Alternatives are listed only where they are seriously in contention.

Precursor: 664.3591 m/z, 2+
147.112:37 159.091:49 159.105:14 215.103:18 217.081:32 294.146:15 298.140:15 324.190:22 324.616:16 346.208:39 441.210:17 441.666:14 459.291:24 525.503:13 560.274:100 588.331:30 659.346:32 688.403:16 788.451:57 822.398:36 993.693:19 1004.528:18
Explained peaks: y1 at 147.112 | b3 at 324.190 | y3 at 346.208 | y4 at 459.291 | y5 at 588.331 | y7 at 788.451 | y9 at 1004.528
Interpretation: (-17.03)-QLVDTTVEIAQK
Match probability: 99%
Formula: C58H98N14O21
Calculated monoisotopic mass: 1326.7031 Da
Error: +0.4 ppm
Explained intensity: 36%
Backbone bonds with an ion: 6 of 11
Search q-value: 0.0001
Species: Caenorhabditis elegans
Measured neutral mass: 1326.704 Da
Order taken from the database: Q1-V3, D4-T5, T6-V7, A10-Q11

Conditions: This one is from Caenorhabditis elegans. Sample conditions: material: whole worm lysate, RNA bait pulldown; time: gravid adult; medium: NGM plates with E. coli HB101. The peptides result from digestion with trypsin. Acquired on Q Exactive. Peaks come from MaxQuant's processed lists, in which most multiply charged fragments are given as 1+.